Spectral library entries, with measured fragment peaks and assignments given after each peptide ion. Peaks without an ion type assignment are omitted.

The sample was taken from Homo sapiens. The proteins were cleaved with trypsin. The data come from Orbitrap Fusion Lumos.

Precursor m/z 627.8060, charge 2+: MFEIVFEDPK
120.080	302	imm(F)
129.102	170	y1-H2O
130.086	48	y1-NH3
147.112	114	y1
215.138	87	internal EI-CO
219.149	39	internal VF-CO
226.155	112	y2-H2O
243.133	65	internal EI
244.165	992	y2
247.144	35	internal VF
249.124	61	internal FE-CO
251.121	999	a2
277.118	174	internal FE
279.116	337	b2
342.204	38	internal EIV
359.191	60	y3
390.201	51	internal FEI
392.146	103	internal FED
408.159	351	b3
488.233	41	y4
491.213	56	internal VFED
635.303	253	y5
734.372	376	y6
847.458	318	y7
958.483	103	y8-H2O
976.501	390	y8
1123.579	149	y9
Match confidence: confident

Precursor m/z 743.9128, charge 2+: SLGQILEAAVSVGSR
173.128	250	a2
175.118	88	y1
186.087	142	internal GQ
201.123	276	b2
299.172	101	internal LGQ
319.172	89	y3
386.204	210	b4
418.239	55	y4
481.274	70	b5-H2O
482.264	76	b5-NH3
499.289	109	b5
505.274	276	y5
604.342	136	y6
675.379	244	y7
746.415	415	y8
857.444	49	y9-H2O
875.457	642	y9
988.541	999	y10
1101.626	422	y11
1286.699	131	y13
Match confidence: confident

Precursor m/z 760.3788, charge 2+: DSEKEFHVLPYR
175.118	284	y1
185.054	81	b2-H2O
203.064	62	b2
240.133	260	internal EK-H2O
258.143	85	internal EK
314.097	109	b3-H2O
384.201	61	internal FHV
405.210	59	internal KEF
418.205	188	y3-NH3
435.232	822	y3
460.200	71	b4
531.283	76	y4-NH3
548.315	616	y4
571.232	202	b5-H2O
589.244	250	b5
594.827	228	y9++
647.382	591	y5
702.866	106	y11++
703.362	137	y11++ 13C
736.305	91	b6
751.372	137	prec-H2O++
751.864	224	prec-NH3++
784.439	868	y6
845.371	88	a7
873.368	231	b7
931.506	999	y7
944.441	91	a8
972.433	270	b8
1042.536	66	y8-H2O
1060.547	901	y8
1085.516	252	b9
1188.643	173	y9
Match confidence: confident

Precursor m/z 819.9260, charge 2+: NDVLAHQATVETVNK
147.112	264	y1
202.082	127	a2
230.076	580	b2
243.145	105	y2-H2O
244.129	233	y2-NH3
261.155	818	y2
329.145	999	b3
360.224	220	y3
442.230	235	b4
461.275	338	y4
590.314	243	y5
599.307	176	y11++
622.331	121	a6
650.329	230	b6
655.862	244	y12++
705.388	123	y13++
778.381	195	b7
790.424	193	y7
849.423	269	b8
861.469	347	y8
932.470	169	b9-H2O
950.471	209	b9
951.478	214	b9 13C
972.500	132	y9-NH3
989.525	338	y9
1031.531	215	b10-H2O
1032.520	200	b10-NH3
1049.532	152	b10
1126.587	530	y10
1178.569	203	b11
1179.589	233	y11-H2O
1197.624	394	y11
1261.615	216	b12-H2O
1310.700	161	y12
1360.672	157	b13-H2O
Match confidence: confident